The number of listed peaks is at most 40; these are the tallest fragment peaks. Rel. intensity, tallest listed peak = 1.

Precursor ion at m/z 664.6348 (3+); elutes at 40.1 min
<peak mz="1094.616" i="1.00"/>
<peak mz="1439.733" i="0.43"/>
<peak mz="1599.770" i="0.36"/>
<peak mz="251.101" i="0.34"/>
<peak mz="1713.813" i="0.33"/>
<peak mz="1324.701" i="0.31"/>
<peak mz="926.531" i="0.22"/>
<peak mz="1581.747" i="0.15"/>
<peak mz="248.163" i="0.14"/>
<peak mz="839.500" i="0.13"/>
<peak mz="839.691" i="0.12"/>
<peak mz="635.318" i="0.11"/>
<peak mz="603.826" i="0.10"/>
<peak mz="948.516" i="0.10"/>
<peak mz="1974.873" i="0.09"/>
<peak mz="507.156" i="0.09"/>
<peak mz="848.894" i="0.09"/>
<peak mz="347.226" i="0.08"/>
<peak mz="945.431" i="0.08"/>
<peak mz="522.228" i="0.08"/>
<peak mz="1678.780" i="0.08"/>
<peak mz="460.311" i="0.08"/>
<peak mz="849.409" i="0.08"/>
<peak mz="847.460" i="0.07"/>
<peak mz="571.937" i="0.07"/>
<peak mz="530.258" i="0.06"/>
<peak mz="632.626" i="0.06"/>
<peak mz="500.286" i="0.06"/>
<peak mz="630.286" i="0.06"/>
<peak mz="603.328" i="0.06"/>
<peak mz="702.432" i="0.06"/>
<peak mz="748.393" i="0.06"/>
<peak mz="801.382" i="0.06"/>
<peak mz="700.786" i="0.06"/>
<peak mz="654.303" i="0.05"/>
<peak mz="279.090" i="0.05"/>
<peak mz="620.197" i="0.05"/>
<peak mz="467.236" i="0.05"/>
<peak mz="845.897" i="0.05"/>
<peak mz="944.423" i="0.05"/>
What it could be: {"DYNC[+57.0215]DTEPASHEILVTK": 0.99}
Modifications: carbamidomethylation on C4
Elemental formula: C84H130N22O32S
Theoretical neutral mass: 1990.8942 Da
Mass error: -5.8 ppm
Explained intensity: 72%
Neutral mass: 1990.883 Da
Residues whose order the peaks leave open: D1-Y2, T6-E7, P8-A9, E12-I13, T16-K17
Explained peaks: [(248.163, "y2"), (251.101, "a2"), (347.226, "y3"), (460.311, "y4"), (522.228, "internal PASHE"), (571.937, "y15^3+"), (603.328, "y11-H2O^2+"), (603.826, "y11-NH3^2+"), (702.432, "y6"), (839.500, "y7"), (848.894, "y15-NH3^2+"), (926.531, "y8"), (1094.616, "y10"), (1324.701, "y12"), (1439.733, "y13"), (1581.747, "y14-H2O"), (1599.770, "y14"), (1713.813, "y15")]

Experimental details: The digest was prepared with trypsin. Instrument | timsTOF Pro.